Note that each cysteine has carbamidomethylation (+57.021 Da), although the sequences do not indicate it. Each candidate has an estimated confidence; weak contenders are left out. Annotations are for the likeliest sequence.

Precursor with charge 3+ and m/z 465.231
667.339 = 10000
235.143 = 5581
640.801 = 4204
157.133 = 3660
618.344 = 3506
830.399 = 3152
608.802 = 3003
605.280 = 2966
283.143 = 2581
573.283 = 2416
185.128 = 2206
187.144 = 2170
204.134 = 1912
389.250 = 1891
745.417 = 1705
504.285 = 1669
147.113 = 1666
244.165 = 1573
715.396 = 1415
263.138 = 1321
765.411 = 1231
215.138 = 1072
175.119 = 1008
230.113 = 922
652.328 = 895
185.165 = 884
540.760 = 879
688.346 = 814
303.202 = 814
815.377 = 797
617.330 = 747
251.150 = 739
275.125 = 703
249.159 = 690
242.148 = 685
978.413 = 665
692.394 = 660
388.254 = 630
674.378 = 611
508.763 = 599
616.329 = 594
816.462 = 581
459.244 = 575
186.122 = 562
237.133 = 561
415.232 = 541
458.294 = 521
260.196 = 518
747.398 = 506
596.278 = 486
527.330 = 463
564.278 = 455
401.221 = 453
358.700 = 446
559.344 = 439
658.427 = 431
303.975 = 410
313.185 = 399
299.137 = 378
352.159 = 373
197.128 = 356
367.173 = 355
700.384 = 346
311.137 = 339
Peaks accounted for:
147.113 y1 +K
204.134 y2 +G
303.202 y3 +V
540.760 y9^2+
605.280 y10^2+ +E
640.801 y11^2+ +A
185.128 b2 +LA
186.122 y2-H2O
401.221 y7-NH3^2+
508.763 y9-CH4SO^2+
573.283 y10-CH4SO^2+
596.278 y10-H2O^2+
608.802 y11-CH4SO^2+
157.133 a2
Ranked matches: {"LAEM[Oxidation]DRDLMVGK": "toss-up, 55%", "LAEMDRDLM[Oxidation]VGK": "toss-up, 45%"}
The peaks do not settle the modification site.
Organism: Bos taurus
Neutral mass: 1392.671 Da

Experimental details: Species sampled: Bos taurus. Conditions of this sample: material: testes parenchyma. The peptides result from digestion with trypsin. Tandem mass spectra were obtained on Q Exactive by means of HCD fragmentation.